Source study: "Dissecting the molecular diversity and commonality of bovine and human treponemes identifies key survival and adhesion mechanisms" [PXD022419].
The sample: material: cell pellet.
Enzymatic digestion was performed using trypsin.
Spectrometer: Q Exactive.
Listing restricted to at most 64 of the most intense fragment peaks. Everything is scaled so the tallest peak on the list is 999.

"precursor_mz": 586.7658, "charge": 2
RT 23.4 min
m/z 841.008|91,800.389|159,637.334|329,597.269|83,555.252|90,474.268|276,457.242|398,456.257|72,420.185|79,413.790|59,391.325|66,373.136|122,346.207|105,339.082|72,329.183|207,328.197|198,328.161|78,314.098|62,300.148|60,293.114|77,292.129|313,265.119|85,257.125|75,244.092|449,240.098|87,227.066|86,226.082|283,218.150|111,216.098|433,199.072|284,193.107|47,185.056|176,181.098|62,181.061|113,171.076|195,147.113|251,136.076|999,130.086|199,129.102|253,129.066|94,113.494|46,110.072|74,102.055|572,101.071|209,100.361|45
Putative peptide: NEEYYQQAK, probability 0.99
Modifications: none; Calculated mass: 1171.5146 Da; Explained intensity: 78%; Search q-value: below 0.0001; Protein match: Gfo/Idh/MocA family oxidoreductase (FUT82_08630, A0A0B7GSE8); Location: 163-171; Residues the ladder does not order: N1-E2
Fragment assignments: y1 +K = 147.113 | y2 +A = 218.150 | y3 +Q = 346.207 | y4 +Q = 474.268 | y5 +Y = 637.334 | y6 +Y = 800.389 | b2 +NE = 244.092 | b3 +E = 373.136 | y1-H2O = 129.102 | y1-NH3 = 130.086 | y3-H2O = 328.197 | y3-NH3 = 329.183 | y4-H2O = 456.257 | y4-NH3 = 457.242 | b2-H2O = 226.082 | b2-NH3 = 227.066 | a2 = 216.098 | QQ internal = 257.125 | EY-CO internal = 265.119 | YQ internal = 292.129 | EY internal = 293.114 | QQA internal = 328.161 | YQQ internal = 420.185 | Q immonium = 101.071 | E immonium = 102.055 | Y immonium = 136.076